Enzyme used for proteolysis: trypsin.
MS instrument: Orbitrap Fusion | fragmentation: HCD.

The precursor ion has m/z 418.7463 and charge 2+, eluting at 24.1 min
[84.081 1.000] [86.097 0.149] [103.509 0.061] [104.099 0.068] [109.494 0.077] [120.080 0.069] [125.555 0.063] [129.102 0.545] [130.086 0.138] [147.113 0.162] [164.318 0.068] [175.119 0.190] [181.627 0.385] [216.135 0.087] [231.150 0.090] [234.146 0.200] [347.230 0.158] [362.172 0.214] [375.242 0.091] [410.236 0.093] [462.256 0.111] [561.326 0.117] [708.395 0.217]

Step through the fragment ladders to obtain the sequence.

The precursor, m/z 418.7463 with charge state 2+, has neutral mass 835.478 Da.

With water plus a proton (19.018) as the starting point, the y ladder from the C-terminus reads:
y1 147.113: +128.095 = K
y2 234.146: +87.033 = S
y3 347.230: +113.084 = L/I
y4 462.256: +115.026 = D
y5 561.326: +99.070 = V
y6 708.395: +147.069 = F
From the last y ion to the intact peptide (MH+): 128.09 = K

Spectrum assigned to KFVDISK (calc. 835.480 Da). The mass differences alone cannot distinguish L from I.

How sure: very strong, 99%
Peak labels: 84.08 immonium K-NH3 | 129.10 y1-H2O | 708.40 y6 | 362.17 int(FVD) | 234.15 y2 | 147.11 y1 | 347.23 y3 | 86.10 immonium L/I | 130.09 y1-NH3 | 561.33 y5 | 462.26 y4 | 410.24 precursor-NH3²⁺ | 375.24 b3 | 216.14 y2-H2O | 120.08 immonium F